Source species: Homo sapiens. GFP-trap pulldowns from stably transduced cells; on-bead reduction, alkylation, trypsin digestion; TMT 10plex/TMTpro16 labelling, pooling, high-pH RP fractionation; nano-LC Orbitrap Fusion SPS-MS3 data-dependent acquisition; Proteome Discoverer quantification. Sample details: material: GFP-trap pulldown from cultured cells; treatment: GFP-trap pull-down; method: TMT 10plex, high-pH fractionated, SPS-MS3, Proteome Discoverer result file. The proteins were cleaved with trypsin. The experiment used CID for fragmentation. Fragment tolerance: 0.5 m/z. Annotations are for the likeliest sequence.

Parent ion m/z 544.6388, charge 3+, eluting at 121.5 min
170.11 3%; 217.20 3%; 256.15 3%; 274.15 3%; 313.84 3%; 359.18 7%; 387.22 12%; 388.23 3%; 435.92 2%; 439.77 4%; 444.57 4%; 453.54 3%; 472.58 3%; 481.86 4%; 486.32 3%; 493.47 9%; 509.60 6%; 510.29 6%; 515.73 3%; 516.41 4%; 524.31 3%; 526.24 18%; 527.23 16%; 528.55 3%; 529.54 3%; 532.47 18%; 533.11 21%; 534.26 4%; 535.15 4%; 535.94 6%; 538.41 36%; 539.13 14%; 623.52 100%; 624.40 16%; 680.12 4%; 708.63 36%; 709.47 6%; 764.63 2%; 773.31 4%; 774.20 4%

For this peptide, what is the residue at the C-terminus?
K, lysine.

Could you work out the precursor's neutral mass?
First m/z − 1.00728, then × 3: 1630.895 Da.

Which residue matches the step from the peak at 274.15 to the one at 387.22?
They sit 113.07 apart, and that matches leucine or isoleucine (L/I) (residue mass 113.08).

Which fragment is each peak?
y6^2 = 493.47; y8^2 = 623.52; y9^2 = 680.12; y10^2 = 708.63; b2 = 217.20; b3 = 274.15; b4 = 387.22; b3-H2O = 256.15; b4 iso1 = 388.23

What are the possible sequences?
DTGIFLDLMHLK[+229.1629]
Match confidence: 0.99

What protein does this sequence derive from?
X-ray repair cross-complementing protein 6 (XRCC6, P12956), residues 195 to 206.

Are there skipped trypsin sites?
No.

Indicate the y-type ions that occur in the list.
y6, y8, y9 and y10.